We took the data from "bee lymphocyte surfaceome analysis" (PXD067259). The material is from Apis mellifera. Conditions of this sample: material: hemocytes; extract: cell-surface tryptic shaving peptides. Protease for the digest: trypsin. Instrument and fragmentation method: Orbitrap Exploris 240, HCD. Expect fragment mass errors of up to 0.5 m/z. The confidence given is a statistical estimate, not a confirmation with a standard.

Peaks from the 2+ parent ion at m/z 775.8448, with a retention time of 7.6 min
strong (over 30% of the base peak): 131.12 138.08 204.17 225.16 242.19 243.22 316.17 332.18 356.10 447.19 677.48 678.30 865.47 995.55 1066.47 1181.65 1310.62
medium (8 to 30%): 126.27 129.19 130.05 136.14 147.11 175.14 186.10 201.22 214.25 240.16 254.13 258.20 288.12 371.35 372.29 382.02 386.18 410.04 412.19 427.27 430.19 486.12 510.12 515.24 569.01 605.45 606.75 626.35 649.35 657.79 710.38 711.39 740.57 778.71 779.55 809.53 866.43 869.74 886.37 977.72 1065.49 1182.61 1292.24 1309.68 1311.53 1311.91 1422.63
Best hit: IQEDAESTTEDNAK
Confidence: 99%
Alternatives: -
Monoisotopic mass: 1549.6744 Da | Precursor error: +0.4 ppm | Intensity explained: 30% | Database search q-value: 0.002 | Protein: Zinc finger CCCH domain-containing protein 14 (724937, A0A7M7G1F2) | Location: 252-265 | Neutral mass: 1549.675 Da
Identified fragments:
mz,ion
129.19,y1-H2O
147.11,y1
201.22,y2-NH3
214.25,a2
225.16,b2-NH3
242.19,b2
332.18,y3
371.35,b3
430.19,y4-NH3
447.19,y4
486.12,b4
677.48,y6
865.47,y8
866.43,y8+i
1065.49,y10
1309.68,y12